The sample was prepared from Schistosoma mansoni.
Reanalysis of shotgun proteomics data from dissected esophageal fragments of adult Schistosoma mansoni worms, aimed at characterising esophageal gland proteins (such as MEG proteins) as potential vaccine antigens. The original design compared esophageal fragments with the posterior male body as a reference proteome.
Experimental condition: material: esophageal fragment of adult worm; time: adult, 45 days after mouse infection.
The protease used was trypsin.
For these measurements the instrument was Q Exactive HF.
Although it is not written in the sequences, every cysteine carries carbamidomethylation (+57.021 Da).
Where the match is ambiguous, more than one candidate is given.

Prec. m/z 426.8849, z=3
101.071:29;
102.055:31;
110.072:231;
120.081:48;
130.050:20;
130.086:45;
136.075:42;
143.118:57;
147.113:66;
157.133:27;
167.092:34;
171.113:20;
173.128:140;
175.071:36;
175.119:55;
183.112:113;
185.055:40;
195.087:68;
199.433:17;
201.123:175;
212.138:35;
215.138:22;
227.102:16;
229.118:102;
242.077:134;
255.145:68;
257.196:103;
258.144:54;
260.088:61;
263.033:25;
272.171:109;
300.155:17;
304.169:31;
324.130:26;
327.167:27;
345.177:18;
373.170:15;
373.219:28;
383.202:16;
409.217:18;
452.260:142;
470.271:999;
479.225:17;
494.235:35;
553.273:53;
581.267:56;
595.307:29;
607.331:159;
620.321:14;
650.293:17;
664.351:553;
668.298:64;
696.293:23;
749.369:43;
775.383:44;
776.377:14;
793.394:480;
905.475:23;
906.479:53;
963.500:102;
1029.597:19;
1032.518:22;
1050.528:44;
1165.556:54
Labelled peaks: 470.27: y4; 664.35: y6; 793.39: y7; 110.07: imm. H; 201.12: a2; 607.33: y5; 452.26: y4-H2O; 242.08: int DSG-H2O; 272.17: y2; 229.12: b2; 963.50: y9; 255.15: y2-NH3; 195.09: int GH; 260.09: int DSG; 143.12: int GL-CO; 175.12: y1; 258.14: int SGL; 1165.56: y11; 906.48: y8; 775.38: y7-H2O; 1050.53: y10; 167.09: int GH-CO; 304.17: y5++; 102.06: imm. E; 373.22: y3; 324.13: int EGH; 1032.52: y10-H2O; 171.11: int GL; 345.18: a4; 300.16: int GLE; 373.17: b4
Rank 1: IDSGLEGHPTPR [75%]